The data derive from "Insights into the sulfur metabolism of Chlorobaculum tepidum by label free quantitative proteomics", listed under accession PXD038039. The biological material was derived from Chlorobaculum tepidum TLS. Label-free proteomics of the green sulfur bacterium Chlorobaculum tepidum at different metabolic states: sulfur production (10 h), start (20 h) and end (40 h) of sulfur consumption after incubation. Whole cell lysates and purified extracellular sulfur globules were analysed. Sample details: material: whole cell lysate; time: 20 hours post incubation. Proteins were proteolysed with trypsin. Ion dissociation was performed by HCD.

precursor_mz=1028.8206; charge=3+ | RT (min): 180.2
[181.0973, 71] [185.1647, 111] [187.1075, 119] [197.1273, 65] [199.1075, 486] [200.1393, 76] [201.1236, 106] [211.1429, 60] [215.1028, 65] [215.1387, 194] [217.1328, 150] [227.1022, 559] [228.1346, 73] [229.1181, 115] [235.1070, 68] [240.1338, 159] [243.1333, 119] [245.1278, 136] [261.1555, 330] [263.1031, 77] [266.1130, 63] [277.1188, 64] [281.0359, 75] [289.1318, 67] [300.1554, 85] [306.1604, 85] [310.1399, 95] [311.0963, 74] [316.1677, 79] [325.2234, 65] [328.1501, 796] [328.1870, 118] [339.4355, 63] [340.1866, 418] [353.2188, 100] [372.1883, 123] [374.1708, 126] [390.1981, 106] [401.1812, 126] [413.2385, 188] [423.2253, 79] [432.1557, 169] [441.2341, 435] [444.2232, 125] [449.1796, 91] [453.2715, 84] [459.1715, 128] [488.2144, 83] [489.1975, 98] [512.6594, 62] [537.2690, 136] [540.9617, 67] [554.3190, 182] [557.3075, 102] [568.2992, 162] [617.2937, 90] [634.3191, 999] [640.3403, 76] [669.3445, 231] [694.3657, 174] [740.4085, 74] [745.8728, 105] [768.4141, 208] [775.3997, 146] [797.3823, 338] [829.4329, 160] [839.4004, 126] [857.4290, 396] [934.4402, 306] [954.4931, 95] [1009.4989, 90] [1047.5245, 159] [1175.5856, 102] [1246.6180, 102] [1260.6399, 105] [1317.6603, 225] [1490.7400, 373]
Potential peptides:
* TPELIDVWFDSGSM[Oxidation]PFAQLHYPFENK, 0.99
Chemical formula: C144H202N32O42S | Error: +0.8 ppm | Backbone bonds with an ion: 17 of 25 | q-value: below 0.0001 | Source protein: Isoleucine--tRNA ligase (ileS, Q8KFL5) | Protein positions: 544-569 | Organism: Chlorobaculum tepidum | Measured neutral mass: 3083.440 Da | Order taken from the database: T1-P2, F9-M14, P15-F16, N25-K26
Interpreted peaks:
- 634.3191: y5
- 328.1501: b3
- 227.1022: int PE
- 199.1075: b2
- 441.2341: b4
- 340.1866: int PEL
- 1490.7400: y12
- 797.3823: y6
- 261.1555: y2
- 934.4402: y7
- 669.3445: b6
- 768.4141: b7
- 215.1387: int EL-CO
- 413.2385: a4
- 554.3190: b5
- 694.3657: int PFAQLH
- 568.2992: int PELID
- 1047.5245: y8
- 217.1328: int PF-CO
- 537.2690: y4
- 245.1278: int PF
- 374.1708: int PFE
- 401.1812: int DVW
- 444.2232: int PFAQ
- 372.1883: y3-H2O
- 243.1333: int EL
- 187.1075: int DV-CO
- 328.1870: int IDV
- 229.1181: int ID
- 390.1981: y3
- 201.1236: int ID-CO
- 745.8728: y12 2+
- 1175.5856: y9
- 1246.6180: y10
- 557.3075: int PFAQL
- 954.4931: b8
- 310.1399: b3-H2O
- 449.1796: int WFD
- 617.2937: y5-NH3
- 300.1554: a3
- 453.2715: int PELI
- 488.2144: int PFEN
- 423.2253: b4-H2O
- 316.1677: int PFA
- 263.1031: int FD
- 181.0973: b2-H2O
- 235.1070: int FD-CO
- 215.1028: int DV
- 277.1188: int FE